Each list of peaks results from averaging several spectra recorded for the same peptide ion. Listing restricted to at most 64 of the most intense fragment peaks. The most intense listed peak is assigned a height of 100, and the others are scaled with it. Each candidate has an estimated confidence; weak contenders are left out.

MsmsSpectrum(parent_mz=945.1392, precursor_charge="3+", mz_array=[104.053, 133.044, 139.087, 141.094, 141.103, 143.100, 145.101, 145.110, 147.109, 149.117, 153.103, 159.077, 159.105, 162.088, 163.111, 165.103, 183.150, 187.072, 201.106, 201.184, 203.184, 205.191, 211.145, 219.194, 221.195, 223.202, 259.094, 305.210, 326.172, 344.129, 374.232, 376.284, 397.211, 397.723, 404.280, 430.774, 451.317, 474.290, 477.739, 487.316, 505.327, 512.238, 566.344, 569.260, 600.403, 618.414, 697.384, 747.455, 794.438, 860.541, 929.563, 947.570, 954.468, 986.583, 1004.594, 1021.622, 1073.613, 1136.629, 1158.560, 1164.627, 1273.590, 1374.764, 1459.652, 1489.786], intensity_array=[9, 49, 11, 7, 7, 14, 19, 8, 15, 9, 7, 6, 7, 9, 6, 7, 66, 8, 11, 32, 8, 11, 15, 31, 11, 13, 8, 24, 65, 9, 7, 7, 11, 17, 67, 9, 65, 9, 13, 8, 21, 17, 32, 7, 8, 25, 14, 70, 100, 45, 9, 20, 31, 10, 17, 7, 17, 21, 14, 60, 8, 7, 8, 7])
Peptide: (itraq8)-VTLELSGC(cam)PIDADGFC(cam)PMDK(itraq8)
P(correct): 99%
Modifications: an iTRAQ 8-plex tag on the N-terminus, carbamidomethylation on C8, carbamidomethylation on C16 and an iTRAQ 8-plex tag on K20; Molecular formula: C108[13C]14H197N29[15N]2O39S3; Calculated monoisotopic mass: 2832.3957 Da; Matched intensity: 77%; Species: Escherichia coli
Assigned peaks:
y1: 451.317
y2: 566.344
y3: 697.384
y4: 794.438
y4++: 397.723
y5: 954.468
y5++: 477.739
y7: 1158.560
y8: 1273.590
y10: 1459.652
b1: 404.280
b2: 505.327
b3: 618.414
b4: 747.455
b5: 860.541
b6: 947.570
b7: 1004.594
b8: 1164.627
b10: 1374.764
b11: 1489.786
b2-H2O: 487.316
b3-H2O: 600.403
b6-H2O: 929.563
b7-H2O: 986.583
a1: 376.284
a8: 1136.629
internal DA-CO: 159.077
internal PI-CO: 183.150
internal DA: 187.072
internal PI: 211.145
internal PID: 326.172
internal PMD: 344.129
internal PIDA: 397.211
internal PIDAD: 512.238
internal PIDADG: 569.260
imm. M: 104.053
imm. C(cam): 133.044
intact tag: 305.210

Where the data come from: The sample is from Escherichia coli. These are HCD spectra.